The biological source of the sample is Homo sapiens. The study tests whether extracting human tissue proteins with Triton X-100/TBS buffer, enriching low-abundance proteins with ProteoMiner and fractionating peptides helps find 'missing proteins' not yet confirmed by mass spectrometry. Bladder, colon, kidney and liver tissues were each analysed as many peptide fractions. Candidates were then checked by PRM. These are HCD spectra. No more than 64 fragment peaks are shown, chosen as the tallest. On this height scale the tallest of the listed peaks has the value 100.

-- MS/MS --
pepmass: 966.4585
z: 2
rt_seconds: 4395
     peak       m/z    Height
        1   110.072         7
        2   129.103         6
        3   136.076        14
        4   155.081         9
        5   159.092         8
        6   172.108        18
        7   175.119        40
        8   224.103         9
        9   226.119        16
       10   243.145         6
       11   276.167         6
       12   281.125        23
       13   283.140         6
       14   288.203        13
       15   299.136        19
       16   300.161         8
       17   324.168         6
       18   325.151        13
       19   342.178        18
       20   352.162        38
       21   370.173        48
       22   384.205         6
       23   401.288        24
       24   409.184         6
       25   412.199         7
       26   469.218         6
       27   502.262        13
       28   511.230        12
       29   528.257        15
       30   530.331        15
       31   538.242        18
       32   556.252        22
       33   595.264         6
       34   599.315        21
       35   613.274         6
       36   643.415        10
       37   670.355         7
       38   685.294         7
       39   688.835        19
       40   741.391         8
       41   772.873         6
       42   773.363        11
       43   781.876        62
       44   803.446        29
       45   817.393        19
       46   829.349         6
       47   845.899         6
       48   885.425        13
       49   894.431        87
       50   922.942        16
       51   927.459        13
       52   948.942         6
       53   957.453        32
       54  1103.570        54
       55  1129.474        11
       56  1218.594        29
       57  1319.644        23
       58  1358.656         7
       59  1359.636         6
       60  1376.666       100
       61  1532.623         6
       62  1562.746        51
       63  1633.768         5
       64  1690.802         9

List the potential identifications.
SGPGAWGTDHYC[Carbamidomethyl]LELLR
Posterior probability: 99%

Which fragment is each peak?
| m/z | ion |
|---|---|
| 1376.67 | y11 |
| 894.43 | y15^2+ |
| 781.88 | y12^2+ |
| 1103.57 | y8 |
| 1562.75 | y12 |
| 370.17 | b5 |
| 175.12 | y1 |
| 352.16 | b5-H2O |
| 957.45 | precursor-H2O^2+ |
| 803.45 | y6 |
| 1218.59 | y9 |
| 401.29 | y3 |
| 1319.64 | y10 |
| 281.13 | b4-H2O |
| 556.25 | b6 |
| 688.84 | y11^2+ |
| 817.39 | y13^2+ |
| 299.14 | b4 |
| 342.18 | a5 |
| 538.24 | b6-H2O |
| 226.12 | int(PGA) |
| 922.94 | y16^2+ |
| 530.33 | y4 |
| 528.26 | a6 |
| 136.08 | immonium Y |
| 885.43 | y15-H2O^2+ |
| 288.20 | y2 |
| 773.36 | y12-NH3^2+ |
| 1129.47 | b11 |
| 643.42 | y5 |
| 224.10 | b3-H2O |
| 1690.80 | y14 |
| 155.08 | int(GP) |
| 159.09 | immonium W |
| 110.07 | immonium H |
| 1358.66 | y11-H2O |
| 412.20 | int(PGAW) |
| 772.87 | y12-H2O^2+ |
| 595.26 | b7-H2O |
| 829.35 | b9 |
| 613.27 | b7 |
| 283.14 | int(GPGA) |
| 1359.64 | y11-NH3 |
| 845.90 | y14^2+ |
| 469.22 | int(PGAWG) |
| 1633.77 | y13 |

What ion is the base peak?
m/z 1376.666 corresponds to y11, i.e. the last 11 residues (GTDHYCLELLR), charge 1+.